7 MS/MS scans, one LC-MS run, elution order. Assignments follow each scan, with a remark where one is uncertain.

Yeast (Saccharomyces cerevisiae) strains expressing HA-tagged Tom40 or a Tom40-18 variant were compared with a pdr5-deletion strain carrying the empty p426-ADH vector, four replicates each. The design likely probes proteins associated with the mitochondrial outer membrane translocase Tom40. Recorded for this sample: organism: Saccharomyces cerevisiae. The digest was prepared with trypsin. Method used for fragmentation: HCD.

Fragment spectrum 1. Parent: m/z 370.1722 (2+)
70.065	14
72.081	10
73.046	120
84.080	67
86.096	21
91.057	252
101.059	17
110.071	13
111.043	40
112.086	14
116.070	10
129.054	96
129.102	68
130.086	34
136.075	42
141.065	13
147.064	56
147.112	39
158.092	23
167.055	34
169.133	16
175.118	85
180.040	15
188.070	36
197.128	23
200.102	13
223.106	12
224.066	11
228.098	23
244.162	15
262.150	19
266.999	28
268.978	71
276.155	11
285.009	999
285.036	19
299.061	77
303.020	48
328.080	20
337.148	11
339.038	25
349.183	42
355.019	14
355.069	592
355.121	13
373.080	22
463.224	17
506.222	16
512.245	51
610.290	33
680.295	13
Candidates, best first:
1) SS(-18.01)AYSSR [20%]
2) S(-18.01)SAYSSR [20%]
The peaks do not settle the modification site.
Annotation (first sequence): 112.09 immonium R-NH3, 136.08 immonium Y, 158.09 y1-NH3, 175.12 y1, 200.10 a3, 228.10 b3, 262.15 y2, 349.18 y3, 512.25 y4

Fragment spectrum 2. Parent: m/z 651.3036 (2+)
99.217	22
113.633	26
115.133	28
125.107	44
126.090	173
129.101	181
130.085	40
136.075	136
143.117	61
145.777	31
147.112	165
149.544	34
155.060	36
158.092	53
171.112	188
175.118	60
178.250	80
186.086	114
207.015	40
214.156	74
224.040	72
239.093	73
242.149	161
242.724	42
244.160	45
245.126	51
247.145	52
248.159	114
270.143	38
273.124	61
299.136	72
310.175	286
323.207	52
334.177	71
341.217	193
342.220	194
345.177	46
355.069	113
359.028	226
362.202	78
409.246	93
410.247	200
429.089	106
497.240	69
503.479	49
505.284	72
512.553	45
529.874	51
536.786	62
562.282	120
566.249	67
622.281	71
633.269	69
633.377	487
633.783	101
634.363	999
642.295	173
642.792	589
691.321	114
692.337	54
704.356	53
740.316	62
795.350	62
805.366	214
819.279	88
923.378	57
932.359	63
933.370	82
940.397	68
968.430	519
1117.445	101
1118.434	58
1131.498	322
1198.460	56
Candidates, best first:
1) (+42.01)-KYYNEAENTK [85%]
PTMs: acetylation on the N-terminus | Precursor error: -0.7 ppm | Cleavages seen: 8 of 9 | Residues whose order the peaks leave open: A6-E7
Annotation: 129.10 y1-H2O, 130.09 y1-NH3, 136.08 immonium Y, 143.12 a1, 147.11 y1, 171.11 b1, 248.16 y2, 334.18 b2, 345.18 y3-NH3, 362.20 y3, 497.24 b3, 562.28 y5, 566.25 y9++, 642.30 parent-H2O++, 642.79 parent-NH3++, 691.32 y6, 740.32 b5, 805.37 y7, 923.38 b7-NH3, 940.40 b7, 968.43 y8, 1131.50 y9

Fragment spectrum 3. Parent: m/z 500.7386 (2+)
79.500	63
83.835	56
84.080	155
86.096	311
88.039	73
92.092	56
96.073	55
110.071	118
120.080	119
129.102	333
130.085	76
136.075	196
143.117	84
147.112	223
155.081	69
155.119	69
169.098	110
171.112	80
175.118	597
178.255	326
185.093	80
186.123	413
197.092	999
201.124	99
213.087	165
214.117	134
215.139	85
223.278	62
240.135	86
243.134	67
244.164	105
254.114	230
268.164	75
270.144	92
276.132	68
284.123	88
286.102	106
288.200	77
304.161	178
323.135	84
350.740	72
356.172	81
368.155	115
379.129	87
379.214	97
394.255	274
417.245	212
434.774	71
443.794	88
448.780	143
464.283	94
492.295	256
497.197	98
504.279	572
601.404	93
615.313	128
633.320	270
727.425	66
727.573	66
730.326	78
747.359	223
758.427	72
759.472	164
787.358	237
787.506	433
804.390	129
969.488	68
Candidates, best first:
1) VN(-17.03)GNESLER [70%]
Annotation: 86.10 immonium L/I, 169.10 a2, 175.12 y1, 197.09 b2, 201.12 int. SL, 215.14 int. LE-CO, 243.13 int. LE, 254.11 b3, 304.16 y2, 368.16 b4, 417.25 y3, 497.20 b5, 504.28 y4, 615.31 y5-H2O, 633.32 y5, 730.33 y6-NH3, 747.36 y6, 787.36 y7-NH3, 804.39 y7

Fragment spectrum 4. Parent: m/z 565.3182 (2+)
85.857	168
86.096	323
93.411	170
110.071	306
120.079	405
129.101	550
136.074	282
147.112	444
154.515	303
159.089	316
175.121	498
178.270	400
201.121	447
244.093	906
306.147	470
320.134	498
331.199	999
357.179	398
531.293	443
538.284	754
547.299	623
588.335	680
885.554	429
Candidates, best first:
1) DQIALGVTPSK with an M+1 precursor [50%]
2) DQLALGVTPSK with an M+1 precursor [50%]
Leucine and isoleucine cannot be told apart here.
Annotation (first sequence): 86.10 immonium L/I, 129.10 y1-H2O, 147.11 y1, 244.09 b2, 331.20 y3, 357.18 b3, 588.34 y6, 885.55 y9

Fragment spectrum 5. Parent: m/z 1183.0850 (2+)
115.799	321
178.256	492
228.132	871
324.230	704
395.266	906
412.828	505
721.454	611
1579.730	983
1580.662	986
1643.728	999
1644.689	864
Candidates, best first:
1) LNVPLLAPM(+15.99)SQSNTHESSHASK with an M+1 precursor [55%]
Annotation: 228.13 b2, 324.23 int. PLL, 395.27 int. PLLA, 721.45 b7, 1643.73 y15

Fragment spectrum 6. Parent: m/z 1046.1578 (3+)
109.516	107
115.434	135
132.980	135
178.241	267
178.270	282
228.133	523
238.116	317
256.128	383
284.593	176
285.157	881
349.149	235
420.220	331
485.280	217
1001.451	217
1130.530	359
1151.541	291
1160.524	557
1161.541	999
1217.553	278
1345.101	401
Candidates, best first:
1) VQGYPASIPSFNQETEEKETYAYGVGDR with an M+1 precursor [60%]
Annotation: 228.13 b2, 256.13 int. PAS, 285.16 b3, 349.15 int. QGY, 1001.45 y9, 1130.53 y10, 1160.52 y20++

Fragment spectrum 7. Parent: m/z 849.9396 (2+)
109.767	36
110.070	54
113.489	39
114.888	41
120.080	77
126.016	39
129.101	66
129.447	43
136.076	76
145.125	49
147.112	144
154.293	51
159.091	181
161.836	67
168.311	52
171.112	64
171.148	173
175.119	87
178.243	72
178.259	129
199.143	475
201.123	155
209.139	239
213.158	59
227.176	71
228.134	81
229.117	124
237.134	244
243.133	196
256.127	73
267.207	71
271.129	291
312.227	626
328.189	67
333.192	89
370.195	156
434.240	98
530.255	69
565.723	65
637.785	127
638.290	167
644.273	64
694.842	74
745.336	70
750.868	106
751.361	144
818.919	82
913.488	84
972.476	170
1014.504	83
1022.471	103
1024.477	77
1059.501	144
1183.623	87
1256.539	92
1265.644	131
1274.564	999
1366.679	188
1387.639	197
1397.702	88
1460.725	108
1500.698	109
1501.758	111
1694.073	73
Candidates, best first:
1) VVLLPQESTFETWK + a sodium ion in place of a proton (+21.982 Da) (site open) [40%]
Annotation: 120.08 immonium F, 129.10 y1-H2O, 147.11 y1, 159.09 immonium W, 171.15 a2, 199.14 b2, 213.16 int. VL, 227.18 int. LL, 312.23 b3, 333.19 y2, 434.24 y3, 637.79 y10++, 638.29 y10++ 13C, 750.87 y12++, 1256.54 y10-H2O, 1265.64 b11, 1274.56 y10, 1366.68 b12, 1387.64 y11